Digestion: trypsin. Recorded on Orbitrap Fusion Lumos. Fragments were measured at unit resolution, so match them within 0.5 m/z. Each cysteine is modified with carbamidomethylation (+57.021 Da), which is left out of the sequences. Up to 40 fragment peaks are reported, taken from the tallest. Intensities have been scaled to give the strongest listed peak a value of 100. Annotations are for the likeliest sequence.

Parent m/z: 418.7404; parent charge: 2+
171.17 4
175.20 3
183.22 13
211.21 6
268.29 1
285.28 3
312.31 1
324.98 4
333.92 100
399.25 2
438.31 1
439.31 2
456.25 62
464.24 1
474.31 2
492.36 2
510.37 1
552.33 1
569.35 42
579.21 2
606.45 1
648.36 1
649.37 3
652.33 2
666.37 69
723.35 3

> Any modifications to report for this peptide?
Nope.

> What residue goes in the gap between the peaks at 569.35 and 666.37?
The interval measures 97.02 and matches proline (P), residue mass 97.05.

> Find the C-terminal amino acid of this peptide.
R (arginine).

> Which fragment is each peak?
y_1 +R 175.20 | y_3 +SH 399.25 | y_4 +G 456.25 | y_5 +L 569.35 | y_5²⁺ 285.28 | y_6 +P 666.37 | y_6²⁺ 333.92 | b_2 +AV 171.17 | y_6-H2O 648.36 | y_6-NH3 649.37

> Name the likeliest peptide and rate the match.
AVPLGSHR
Probability correct: 99%

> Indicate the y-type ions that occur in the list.
y1, y3, y4, y5 and y6.